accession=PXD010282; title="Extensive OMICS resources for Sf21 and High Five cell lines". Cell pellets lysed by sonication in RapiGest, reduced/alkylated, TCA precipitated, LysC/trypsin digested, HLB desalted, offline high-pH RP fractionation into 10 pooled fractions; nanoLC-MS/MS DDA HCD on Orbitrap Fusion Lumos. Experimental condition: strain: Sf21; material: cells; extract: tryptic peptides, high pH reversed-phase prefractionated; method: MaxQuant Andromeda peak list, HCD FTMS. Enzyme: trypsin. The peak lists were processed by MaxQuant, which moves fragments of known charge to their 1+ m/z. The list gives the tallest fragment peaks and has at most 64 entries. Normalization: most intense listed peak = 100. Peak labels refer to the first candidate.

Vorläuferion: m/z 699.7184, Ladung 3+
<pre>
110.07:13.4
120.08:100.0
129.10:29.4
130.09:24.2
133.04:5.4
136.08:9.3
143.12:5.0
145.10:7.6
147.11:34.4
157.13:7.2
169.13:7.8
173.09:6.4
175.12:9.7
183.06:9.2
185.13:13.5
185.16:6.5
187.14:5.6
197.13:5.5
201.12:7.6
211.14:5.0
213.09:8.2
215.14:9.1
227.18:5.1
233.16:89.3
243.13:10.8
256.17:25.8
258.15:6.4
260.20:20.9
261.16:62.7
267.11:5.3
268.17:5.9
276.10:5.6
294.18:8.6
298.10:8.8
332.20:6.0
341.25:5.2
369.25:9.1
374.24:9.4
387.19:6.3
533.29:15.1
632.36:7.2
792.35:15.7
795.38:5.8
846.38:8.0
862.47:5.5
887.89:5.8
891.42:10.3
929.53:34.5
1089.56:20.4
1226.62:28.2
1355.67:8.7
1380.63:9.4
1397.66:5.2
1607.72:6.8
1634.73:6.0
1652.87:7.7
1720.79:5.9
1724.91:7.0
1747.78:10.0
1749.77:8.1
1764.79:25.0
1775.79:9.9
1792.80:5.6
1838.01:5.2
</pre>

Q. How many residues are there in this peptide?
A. 19 amino acid residues.

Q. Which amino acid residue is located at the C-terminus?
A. K = lysine.

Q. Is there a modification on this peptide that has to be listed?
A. Yes, this peptide has carbamidomethylation on C10.

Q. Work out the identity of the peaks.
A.
120.08,imm(F)
233.16,a(2)
261.16,b(2)
929.53,y(9)
147.11,y(1)
129.10,y(1)-H2O
1226.62,y(11)
256.17,internal LAA
130.09,y(1)-NH3
260.20,y(2)
1089.56,y(10)
533.29,y(5)
185.13,internal LA
110.07,imm(H)
243.13,internal LE
374.24,b(3)
369.25,internal LAAL
215.14,internal LE-CO
298.10,internal HC[Carbamidomethyl]
1355.67,y(12)
1652.87,y(15)
201.12,internal SL
632.36,y(6)
157.13,internal LA-CO
258.15,y(5)-H2O^2
387.19,internal GSEI
332.20,internal FLA
862.47,y(16)^2
133.04,imm(C(cam))
267.11,internal EH
227.18,internal LL

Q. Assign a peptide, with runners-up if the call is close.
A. LFLAALLEHC[Carbamidomethyl]PSLVGSEIK (prob. 0.99)

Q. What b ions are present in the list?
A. b2 and b3.

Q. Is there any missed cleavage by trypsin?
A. Missed sites: 0.